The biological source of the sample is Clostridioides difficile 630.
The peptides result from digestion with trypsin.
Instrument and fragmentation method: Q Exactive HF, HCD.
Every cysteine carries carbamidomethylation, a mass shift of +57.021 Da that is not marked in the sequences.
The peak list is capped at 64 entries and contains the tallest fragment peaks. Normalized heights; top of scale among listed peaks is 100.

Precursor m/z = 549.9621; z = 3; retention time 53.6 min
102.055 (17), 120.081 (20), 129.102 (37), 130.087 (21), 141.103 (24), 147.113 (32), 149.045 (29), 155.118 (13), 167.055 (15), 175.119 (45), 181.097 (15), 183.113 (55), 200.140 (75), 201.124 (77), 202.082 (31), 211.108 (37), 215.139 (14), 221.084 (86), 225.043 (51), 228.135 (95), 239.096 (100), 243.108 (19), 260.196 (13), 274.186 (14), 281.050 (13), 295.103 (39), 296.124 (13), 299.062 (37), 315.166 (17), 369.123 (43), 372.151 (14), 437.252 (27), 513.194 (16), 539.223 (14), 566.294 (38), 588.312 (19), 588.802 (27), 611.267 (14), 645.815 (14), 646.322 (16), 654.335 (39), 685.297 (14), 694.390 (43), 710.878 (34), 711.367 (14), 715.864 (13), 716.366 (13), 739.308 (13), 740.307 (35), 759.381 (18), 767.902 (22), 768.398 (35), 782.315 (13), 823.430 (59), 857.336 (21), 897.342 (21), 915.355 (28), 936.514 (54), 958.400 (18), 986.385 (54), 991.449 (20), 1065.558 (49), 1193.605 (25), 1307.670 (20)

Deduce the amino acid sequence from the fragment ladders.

The neutral mass calculated from the precursor m/z 549.9621 and charge 3+ is 1646.864 Da.

y series, C-terminal residue first, counted from water plus a proton (19.018):
y1 175.119: +156.101 = R
y2 274.186: +99.067 = V
y3 437.252: +163.066 = Y
y4 566.294: +129.042 = E
y5 694.390: +128.096 = K
y6 823.430: +129.040 = E
y7 936.514: +113.084 = L/I
y8 1065.558: +129.044 = E
y9 1193.605: +128.047 = Q
Last y -> MH+ (whole peptide): 454.27 = a gap that this step does not resolve

From these steps alone: [454.27]QELEKEYVR. Any L could be I.

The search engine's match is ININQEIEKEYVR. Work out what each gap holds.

ININ accounts for the 454.27 gap (calc. 454.254).
Peptide mass: 1646.863 Da (calculated).

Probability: 0.99
Fragment annotation: {"y1": 175.119, "y2": 274.186, "y3": 437.252, "y4": 566.294, "y5": 694.390, "y6": 823.430, "y7": 936.514, "y8": 1065.558, "y9": 1193.605, "y10": 1307.670, "y10 2+": 654.335, "y11 2+": 710.878, "y12 2+": 767.902, "b2": 228.135, "y9-H2O 2+": 588.312, "y9-NH3 2+": 588.802, "y10-NH3 2+": 645.815, "y12-NH3 2+": 759.381, "b2-NH3": 211.108, "a2": 200.140, "int. NQE": 372.151, "imm(E)": 102.055, "y10-NH3 2+ isotope": 646.322, "y12 2+ isotope": 768.398}